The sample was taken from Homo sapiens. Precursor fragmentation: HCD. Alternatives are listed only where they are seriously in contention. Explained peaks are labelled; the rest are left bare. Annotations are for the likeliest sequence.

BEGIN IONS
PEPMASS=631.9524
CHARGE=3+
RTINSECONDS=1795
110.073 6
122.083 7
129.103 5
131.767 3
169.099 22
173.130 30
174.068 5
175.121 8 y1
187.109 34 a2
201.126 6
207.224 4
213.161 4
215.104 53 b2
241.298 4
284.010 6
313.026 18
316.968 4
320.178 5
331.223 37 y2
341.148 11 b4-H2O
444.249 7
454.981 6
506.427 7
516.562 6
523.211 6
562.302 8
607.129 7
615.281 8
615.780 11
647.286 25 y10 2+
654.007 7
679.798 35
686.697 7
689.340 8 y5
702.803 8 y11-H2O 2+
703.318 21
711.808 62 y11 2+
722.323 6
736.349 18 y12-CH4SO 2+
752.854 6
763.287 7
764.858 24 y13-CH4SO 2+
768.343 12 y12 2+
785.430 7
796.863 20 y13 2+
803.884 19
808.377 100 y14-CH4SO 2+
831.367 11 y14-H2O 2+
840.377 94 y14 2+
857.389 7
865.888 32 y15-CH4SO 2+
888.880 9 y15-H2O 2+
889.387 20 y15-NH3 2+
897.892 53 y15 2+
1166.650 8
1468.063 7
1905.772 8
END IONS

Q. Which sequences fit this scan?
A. {"VDSGIENM(ox)EVDENDRR": "99%"}

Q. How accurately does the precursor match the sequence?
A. Referenced to the computed m/z of 631.9463, the error is +9.7 ppm.

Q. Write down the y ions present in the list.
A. y1, y2, y5, y10, y11, y12, y13, y14 and y15.